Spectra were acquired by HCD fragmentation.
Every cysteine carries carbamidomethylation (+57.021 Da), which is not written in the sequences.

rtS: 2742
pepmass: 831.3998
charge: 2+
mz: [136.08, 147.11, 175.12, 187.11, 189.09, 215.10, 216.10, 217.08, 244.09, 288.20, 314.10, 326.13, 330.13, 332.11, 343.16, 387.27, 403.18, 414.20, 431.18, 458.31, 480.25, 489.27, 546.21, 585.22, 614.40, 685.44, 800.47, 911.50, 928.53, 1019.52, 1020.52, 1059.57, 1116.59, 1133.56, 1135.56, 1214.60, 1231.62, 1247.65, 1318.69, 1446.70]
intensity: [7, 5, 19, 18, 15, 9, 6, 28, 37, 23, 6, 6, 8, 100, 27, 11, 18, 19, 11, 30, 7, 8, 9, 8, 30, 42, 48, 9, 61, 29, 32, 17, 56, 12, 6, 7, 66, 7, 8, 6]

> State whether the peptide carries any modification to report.
The answer is no.

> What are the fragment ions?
[(175.12, "y1"), (288.20, "y2"), (387.27, "y3"), (458.31, "y4"), (614.40, "y6"), (685.44, "y7"), (800.47, "y8"), (928.53, "y9"), (1059.57, "y10"), (1116.59, "y11"), (1231.62, "y12"), (217.08, "b2"), (332.11, "b3"), (431.18, "b4"), (546.21, "b5"), (911.50, "y9-NH3"), (314.10, "b3-H2O"), (585.22, "b6-H2O"), (189.09, "a2"), (403.18, "a4"), (187.11, "internal DV-CO"), (215.10, "internal DV"), (216.10, "internal QD-CO"), (244.09, "internal QD"), (330.13, "internal DVD"), (343.16, "internal DAGV")]

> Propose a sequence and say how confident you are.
{"SEDVDGMQDAGVAVLR": 0.99}

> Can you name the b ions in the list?
b2, b3, b4 and b5.

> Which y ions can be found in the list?
y1, y2, y3, y4, y6, y7, y8, y9, y10, y11 and y12.

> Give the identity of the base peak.
m/z 332.11 corresponds to b3, i.e. the first 3 residues (SED), charge 1+.

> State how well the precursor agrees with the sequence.
The m/z calculates to 831.3936, so the error is +7.5 ppm.